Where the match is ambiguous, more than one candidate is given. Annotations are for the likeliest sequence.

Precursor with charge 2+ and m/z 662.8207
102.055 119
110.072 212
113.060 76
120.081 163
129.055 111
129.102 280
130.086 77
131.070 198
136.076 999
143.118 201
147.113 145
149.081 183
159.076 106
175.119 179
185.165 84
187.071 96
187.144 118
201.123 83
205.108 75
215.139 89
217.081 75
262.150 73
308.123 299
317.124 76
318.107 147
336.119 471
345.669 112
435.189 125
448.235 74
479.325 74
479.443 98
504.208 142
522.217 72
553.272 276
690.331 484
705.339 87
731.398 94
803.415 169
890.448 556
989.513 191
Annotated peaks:
175.119 → y1 +R
553.272 → y5
690.331 → y6 +H
345.669 → y6^2
803.415 → y7 +I
890.448 → y8 +S
989.513 → y9 +V
336.119 → b3 +[+27.9949]-GSY
435.189 → b4 +V
522.217 → b5 +S
448.235 → y4-H2O
318.107 → b3-H2O
504.208 → b5-H2O
308.123 → a3
201.123 → internal SI
110.072 → Imm-H
120.081 → Imm-F
136.076 → Imm-Y
Top candidate: [+27.9949]-GSYVSIHSSGFR - probable, 85%
Modified residues: formylation on the N-terminus; Molecular formula: C58H85N17O19; Matched intensity: 65%; Cleavages seen: 6 of 11; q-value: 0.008; Observed mass: 1323.627 Da; Order not fixed by the main ion series: G1-Y3, S8-F11

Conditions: The analysed material came from Homo sapiens. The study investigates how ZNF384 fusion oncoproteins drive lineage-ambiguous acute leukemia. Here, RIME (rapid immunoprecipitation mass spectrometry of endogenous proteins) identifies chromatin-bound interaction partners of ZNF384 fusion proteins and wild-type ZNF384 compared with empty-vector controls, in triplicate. Experimental condition: extract: RIME chromatin immunoprecipitation. The proteins underwent trypsin digestion. The peptide ions were fragmented by HCD; the mass spectrometer was Q Exactive.